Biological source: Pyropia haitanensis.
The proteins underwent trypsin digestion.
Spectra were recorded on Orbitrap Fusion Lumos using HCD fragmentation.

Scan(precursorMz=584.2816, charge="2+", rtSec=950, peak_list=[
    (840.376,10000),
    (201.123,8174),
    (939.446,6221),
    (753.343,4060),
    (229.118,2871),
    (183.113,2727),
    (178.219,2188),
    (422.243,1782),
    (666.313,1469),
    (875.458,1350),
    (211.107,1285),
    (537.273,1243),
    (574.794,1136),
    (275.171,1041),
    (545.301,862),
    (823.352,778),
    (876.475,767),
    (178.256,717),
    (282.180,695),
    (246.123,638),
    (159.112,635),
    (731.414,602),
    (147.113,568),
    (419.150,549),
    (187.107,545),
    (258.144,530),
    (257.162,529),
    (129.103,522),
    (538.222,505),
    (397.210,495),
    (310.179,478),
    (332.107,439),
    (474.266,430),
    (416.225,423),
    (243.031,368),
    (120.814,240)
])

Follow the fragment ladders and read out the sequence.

The neutral mass is 1166.549 Da for the 2+ precursor at m/z 584.2816.

Series: y; read from: C-terminus; start: water plus a proton (19.018):
y1 147.113: +128.095 = K
y2 275.171: +128.058 = Q
y3 422.243: +147.072 = F
y4 537.273: +115.030 = D
y5 666.313: +129.040 = E
y6 753.343: +87.030 = S
y7 840.376: +87.033 = S
y8 939.446: +99.070 = V
Step from the last y ion to MH+: 228.11 = tentatively D + L/I, or E + V, or M + P, order unknown

Result: {228.11}VSSEDFQK, incomplete where a mass is shown.

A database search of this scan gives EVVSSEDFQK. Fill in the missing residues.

EV accounts for the 228.11 gap (calc. 228.111).
The whole peptide comes to 1166.546 Da, against 1166.549 measured.

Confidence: 0.99
Fragment ions: 840.376 y7, 201.123 a2, 939.446 y8, 753.343 y6, 229.118 b2, 422.243 y3, 666.313 y5, 211.107 b2-H2O, 537.273 y4, 275.171 y2, 823.352 y7-NH3, 159.112 internal VS-CO, 147.113 y1, 187.107 internal VS, 258.144 y2-NH3, 257.162 y2-H2O, 129.103 y1-H2O, 397.210 b4-H2O, 310.179 b3-H2O, 332.107 internal SED